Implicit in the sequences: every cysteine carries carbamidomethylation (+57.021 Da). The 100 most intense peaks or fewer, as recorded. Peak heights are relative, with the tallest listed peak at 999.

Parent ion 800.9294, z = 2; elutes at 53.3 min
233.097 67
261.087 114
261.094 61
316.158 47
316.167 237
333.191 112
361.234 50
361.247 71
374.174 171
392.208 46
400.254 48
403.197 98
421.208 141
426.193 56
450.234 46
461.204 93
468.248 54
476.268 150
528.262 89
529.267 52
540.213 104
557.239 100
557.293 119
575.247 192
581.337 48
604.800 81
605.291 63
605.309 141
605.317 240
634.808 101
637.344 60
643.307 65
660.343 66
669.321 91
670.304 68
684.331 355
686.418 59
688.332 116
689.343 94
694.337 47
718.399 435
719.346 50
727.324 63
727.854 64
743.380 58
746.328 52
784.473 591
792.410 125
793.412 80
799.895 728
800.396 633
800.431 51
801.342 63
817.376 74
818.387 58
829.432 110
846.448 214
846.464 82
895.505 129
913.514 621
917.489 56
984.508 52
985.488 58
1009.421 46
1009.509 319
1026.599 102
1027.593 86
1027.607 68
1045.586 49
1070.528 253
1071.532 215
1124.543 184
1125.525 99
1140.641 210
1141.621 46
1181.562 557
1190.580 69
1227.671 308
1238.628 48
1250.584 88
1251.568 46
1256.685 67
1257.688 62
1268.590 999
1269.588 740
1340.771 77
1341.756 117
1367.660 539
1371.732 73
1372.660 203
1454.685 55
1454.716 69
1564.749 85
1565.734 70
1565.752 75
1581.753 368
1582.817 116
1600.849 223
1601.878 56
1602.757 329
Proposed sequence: MELSNIEPQIIWK
Match confidence: secure
Modifications: none | Calculated mass: 1599.8331 Da | Bond coverage: 8 of 12 | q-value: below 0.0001 | Observed mass: 1599.844 Da | Order not shown by the fragments: M1-E2, P8-I11
Explained peaks:
ion	m/z
a2+	233.097
b2+	261.087
y2-NH3+	316.167
y2+	333.191
b3+	374.174
b4+	461.204
internal IEPQ	468.248
b5-H2O+	557.239
b5+	575.247
b6+	688.332
y6+	784.473
p-NH3++	792.410
b7+	817.376
y7-H2O+	895.505
y7+	913.514
y8+	1026.599
y8+ M+1	1027.593
y8+ M+1	1027.607
y9+	1140.641
y10+	1227.671
y11+	1340.771
b12+	1454.716
p+	1600.849

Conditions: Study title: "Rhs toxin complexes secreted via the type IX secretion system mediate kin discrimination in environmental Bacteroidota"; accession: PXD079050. The sample derives from Chryseobacterium nematophagum. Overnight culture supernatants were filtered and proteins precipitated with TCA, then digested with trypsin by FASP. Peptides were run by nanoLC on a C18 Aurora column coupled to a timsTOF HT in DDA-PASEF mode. Experimental condition: material: culture supernatant (secreted proteins); time: overnight culture; extract: TCA precipitation. enzyme=trypsin. For these measurements the instrument was timsTOF HT.